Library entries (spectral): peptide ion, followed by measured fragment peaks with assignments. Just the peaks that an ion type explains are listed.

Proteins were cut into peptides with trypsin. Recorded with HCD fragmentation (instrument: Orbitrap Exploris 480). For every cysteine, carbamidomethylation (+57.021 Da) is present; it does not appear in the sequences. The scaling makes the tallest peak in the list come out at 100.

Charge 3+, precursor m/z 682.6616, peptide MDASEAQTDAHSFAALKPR
104.053 <80> M immonium
110.071 <14> H immonium
159.077 <15> AS internal
175.119 <14> y1
187.070 <9> DA internal
217.081 <10> SE internal
219.080 <46> a2
247.074 <100> b2
272.171 <23> y2
274.102 <10> DAS internal
288.119 <9> ASE internal
318.111 <41> b3
400.264 <11> y3
405.141 <12> b4
549.311 <9> y10²⁺
655.418 <10> y6
657.347 <19> y12²⁺
712.870 <18> y13-NH3²⁺
721.382 <13> y13²⁺
721.884 <14> y13²⁺+i
756.897 <61> y14²⁺
802.482 <10> y7
821.426 <30> y15²⁺
864.934 <50> y16²⁺
889.524 <21> y8
900.453 <61> y17²⁺
949.461 <10> y18-NH3²⁺
957.966 <44> y18²⁺
1026.576 <11> y9
1097.613 <12> y10
Assignment confidence: confident, 99%

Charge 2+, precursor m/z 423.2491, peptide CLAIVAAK
129.102 <26> y1-H2O
130.086 <12> y1-NH3
133.043 <19> a1
147.113 <25> y1
218.149 <11> y2
246.126 <100> a2
274.121 <16> b2
284.197 <10> AIV internal
289.186 <17> y3
345.158 <16> b3
355.234 <8> AIVA internal
388.254 <17> y4
501.341 <13> y5
572.375 <69> y6
685.459 <10> y7
Assignment confidence: confident, 99%

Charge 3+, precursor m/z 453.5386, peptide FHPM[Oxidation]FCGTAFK
110.071 <9> H immonium
120.081 <100> F immonium
129.102 <21> y1-H2O
130.086 <12> y1-NH3
133.043 <33> C(cam) immonium
147.113 <23> y1
183.113 <5> y3²⁺
225.123 <6> y4-NH3²⁺
257.139 <5> a2
285.134 <24> b2
294.181 <19> y2
365.219 <10> y3
392.164 <10> PM[Oxidation]F internal
466.268 <7> y4
505.275 <8> y5-H2O
523.287 <41> y5
529.220 <26> b4
676.289 <12> b5
683.318 <14> y6
830.392 <5> y7
Assignment confidence: confident, 99%